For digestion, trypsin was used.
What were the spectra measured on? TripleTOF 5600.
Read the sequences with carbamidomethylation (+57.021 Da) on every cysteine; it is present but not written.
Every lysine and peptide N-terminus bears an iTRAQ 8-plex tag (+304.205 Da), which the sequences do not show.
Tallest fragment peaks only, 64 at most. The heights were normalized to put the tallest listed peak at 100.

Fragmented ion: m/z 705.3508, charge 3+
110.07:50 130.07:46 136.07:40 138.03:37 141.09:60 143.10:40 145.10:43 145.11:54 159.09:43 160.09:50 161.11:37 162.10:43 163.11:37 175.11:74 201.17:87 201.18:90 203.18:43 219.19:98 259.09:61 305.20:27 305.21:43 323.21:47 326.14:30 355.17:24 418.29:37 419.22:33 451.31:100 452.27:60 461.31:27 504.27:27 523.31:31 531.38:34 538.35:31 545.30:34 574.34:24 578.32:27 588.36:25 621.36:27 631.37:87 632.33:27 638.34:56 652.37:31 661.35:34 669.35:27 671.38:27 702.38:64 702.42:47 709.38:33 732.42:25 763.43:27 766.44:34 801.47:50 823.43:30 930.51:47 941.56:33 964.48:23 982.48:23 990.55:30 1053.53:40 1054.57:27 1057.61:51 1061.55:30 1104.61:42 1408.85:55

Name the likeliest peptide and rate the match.
FAN[Deamidated]AGDTAMEVAGNTAIR 98%

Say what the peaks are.
305.21  cleaved tag
452.27  b1
574.34  y5
638.34  b3
702.38  y7
709.38  b4
801.47  y8
930.51  y9
964.48  b7-H2O
982.48  b7
1053.53  b8
1061.55  y10